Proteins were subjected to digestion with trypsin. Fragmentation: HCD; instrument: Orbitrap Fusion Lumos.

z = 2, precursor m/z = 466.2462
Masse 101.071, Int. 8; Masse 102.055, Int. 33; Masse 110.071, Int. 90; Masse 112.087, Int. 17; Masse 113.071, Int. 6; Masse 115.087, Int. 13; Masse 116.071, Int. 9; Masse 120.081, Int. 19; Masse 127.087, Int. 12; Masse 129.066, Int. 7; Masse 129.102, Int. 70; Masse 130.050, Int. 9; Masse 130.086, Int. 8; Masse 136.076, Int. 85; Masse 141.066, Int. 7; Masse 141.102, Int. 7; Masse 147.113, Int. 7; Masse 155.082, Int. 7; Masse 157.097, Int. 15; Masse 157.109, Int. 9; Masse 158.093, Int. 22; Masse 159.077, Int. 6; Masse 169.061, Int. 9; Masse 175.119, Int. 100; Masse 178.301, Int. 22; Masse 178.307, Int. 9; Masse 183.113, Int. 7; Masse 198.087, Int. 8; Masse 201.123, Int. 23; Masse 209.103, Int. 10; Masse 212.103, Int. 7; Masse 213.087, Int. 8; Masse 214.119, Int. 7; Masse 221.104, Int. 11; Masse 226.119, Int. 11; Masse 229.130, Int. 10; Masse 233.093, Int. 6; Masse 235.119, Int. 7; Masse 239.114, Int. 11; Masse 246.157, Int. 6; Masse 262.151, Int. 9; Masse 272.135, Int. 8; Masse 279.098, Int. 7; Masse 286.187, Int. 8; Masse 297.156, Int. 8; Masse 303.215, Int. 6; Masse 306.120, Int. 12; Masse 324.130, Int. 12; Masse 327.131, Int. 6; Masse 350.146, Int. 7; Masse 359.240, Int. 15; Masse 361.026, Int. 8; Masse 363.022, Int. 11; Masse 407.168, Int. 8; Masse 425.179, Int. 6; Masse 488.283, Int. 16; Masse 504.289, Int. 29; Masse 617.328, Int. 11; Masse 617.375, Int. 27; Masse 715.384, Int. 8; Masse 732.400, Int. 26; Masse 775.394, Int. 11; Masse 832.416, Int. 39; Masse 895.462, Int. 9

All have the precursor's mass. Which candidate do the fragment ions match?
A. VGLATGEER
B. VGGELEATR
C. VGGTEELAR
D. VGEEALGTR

C; VGGTEELAR. b and y ions that find a matching peak: 4 for A, 5 for B, 9 for C and 4 for D.

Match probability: 99%
Peak labels:
175.12	y1
129.10	a2
832.42	y8
102.06	imm(E)
158.09	y1-NH3
112.09	imm(R-NH3)
488.28	y4
157.10	b2
359.24	y3
617.33	y5
775.39	y7
229.13	y2-NH3
157.11	y1-H2O
297.16	b4-H2O
214.12	b3
246.16	y2
Further peaks fit a co-eluting peptide: GEHTEAEGGVYDISNKR, 4+, precursor 466.22. Ions: y2 303.22, b3 324.13, b4 425.18, y4 504.29, y5 617.38, y6 732.40, y7 895.46